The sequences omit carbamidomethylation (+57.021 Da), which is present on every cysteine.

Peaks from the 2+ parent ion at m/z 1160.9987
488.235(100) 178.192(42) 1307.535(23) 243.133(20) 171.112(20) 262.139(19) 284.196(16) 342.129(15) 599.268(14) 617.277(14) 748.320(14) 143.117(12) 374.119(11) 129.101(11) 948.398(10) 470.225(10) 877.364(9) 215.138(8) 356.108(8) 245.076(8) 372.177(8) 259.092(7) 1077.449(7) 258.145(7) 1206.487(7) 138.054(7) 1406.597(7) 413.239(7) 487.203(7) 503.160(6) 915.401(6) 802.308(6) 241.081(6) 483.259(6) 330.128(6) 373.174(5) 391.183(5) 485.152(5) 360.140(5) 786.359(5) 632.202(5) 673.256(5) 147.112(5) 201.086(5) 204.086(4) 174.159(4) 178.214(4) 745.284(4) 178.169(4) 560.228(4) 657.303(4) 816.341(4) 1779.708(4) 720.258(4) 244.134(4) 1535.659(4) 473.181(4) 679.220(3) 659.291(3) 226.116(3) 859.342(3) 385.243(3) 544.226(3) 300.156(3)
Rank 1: AVLEEDEEVTEEAEMEPEDK (very strong, 99%)
PTMs: none | Elemental formula: C95H149N21O44S | Calculated monoisotopic mass: 2319.9788 Da | Precursor mass error: +1.7 ppm | Intensity explained: 78% | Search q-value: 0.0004 | From protein: Tubulin beta-1 chain (TUBB1, Q9H4B7) | Protein positions: 430-449 | Species: Homo sapiens | Residues the ladder does not order: A1-V2
Interpreted peaks: 488.235 = y4, 1307.535 = y11, 243.133 = internal LE, 171.112 = b2, 262.139 = y2, 284.196 = b3, 342.129 = internal PED, 599.268 = y5-H2O, 617.277 = y5, 748.320 = y6, 143.117 = a2, 374.119 = internal EED, 129.101 = y1-H2O, 948.398 = y8, 470.225 = y4-H2O, 877.364 = y7, 215.138 = internal LE-CO, 356.108 = internal EED-H2O, 245.076 = internal ED, 372.177 = internal LEE, 259.092 = internal EE, 1077.449 = y9, 1206.487 = y10, 1406.597 = y12, 413.239 = b4, 487.203 = internal LEED, 503.160 = internal EEDE, 915.401 = b8, 241.081 = internal EE-H2O, 330.128 = internal EEA, 373.174 = y3-H2O, 391.183 = y3, 360.140 = internal TEE, 786.359 = b7, 147.112 = y1, 201.086 = internal EA, 657.303 = b6, 1779.708 = y15, 244.134 = y2-H2O, 1535.659 = y13, 859.342 = y7-H2O, 385.243 = a4

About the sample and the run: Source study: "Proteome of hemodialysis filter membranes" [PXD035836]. The biological material was derived from Homo sapiens. Sample conditions: material: hemodialysis membrane eluate; clinical group: end stage renal disease; treatment: hemodialysis; extract: chaotropic buffer elution; method: Orbitrap Fusion Lumos. The peptides result from digestion with trypsin. The spectra were recorded with HCD fragmentation.